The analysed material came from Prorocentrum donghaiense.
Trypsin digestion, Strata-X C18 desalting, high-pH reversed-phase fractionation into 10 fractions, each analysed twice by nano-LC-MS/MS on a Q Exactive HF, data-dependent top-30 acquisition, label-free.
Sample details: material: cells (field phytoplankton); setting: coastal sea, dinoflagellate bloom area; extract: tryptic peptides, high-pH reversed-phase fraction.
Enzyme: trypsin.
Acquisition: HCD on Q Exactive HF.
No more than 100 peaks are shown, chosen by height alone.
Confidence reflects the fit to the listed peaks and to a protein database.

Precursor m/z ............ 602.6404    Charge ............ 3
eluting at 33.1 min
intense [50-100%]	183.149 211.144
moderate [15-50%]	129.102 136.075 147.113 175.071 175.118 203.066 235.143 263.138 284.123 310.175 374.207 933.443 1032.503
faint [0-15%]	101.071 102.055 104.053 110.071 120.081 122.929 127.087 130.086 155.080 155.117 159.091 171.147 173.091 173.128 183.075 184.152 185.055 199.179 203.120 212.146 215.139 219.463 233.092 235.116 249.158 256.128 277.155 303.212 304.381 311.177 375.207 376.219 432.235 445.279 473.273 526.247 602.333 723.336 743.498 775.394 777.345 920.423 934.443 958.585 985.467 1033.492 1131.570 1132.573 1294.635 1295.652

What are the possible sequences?
DSVPIYVVGVNHSEYK (high, 99%)

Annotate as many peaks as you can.
374.21 is PIY internal, 284.12 is b3-H2O, 310.18 is y2, 136.08 is Imm-Y, 129.10 is y1-H2O, 933.44 is y8, 147.11 is y1, 203.07 is b2, 175.07 is a2, 1032.50 is y9, 102.06 is Imm-E, 473.27 is VPIY internal, 110.07 is Imm-H, 130.09 is y1-NH3, 185.06 is b2-H2O, 777.35 is y6, 1294.64 is y11, 1131.57 is y10, 375.21 is PIY internal isotope, 934.44 is y8 isotope, 1132.57 is y10 isotope, 311.18 is y2 isotope, 376.22 is IYV internal, 526.25 is y4

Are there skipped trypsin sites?
No site was missed.

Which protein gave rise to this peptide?
Glyceraldehyde-3-phosphate dehydrogenase (PCOR1329_LOCUS39799, A0ABN9TLY5, Prorocentrum cordatum), residues 130 to 145.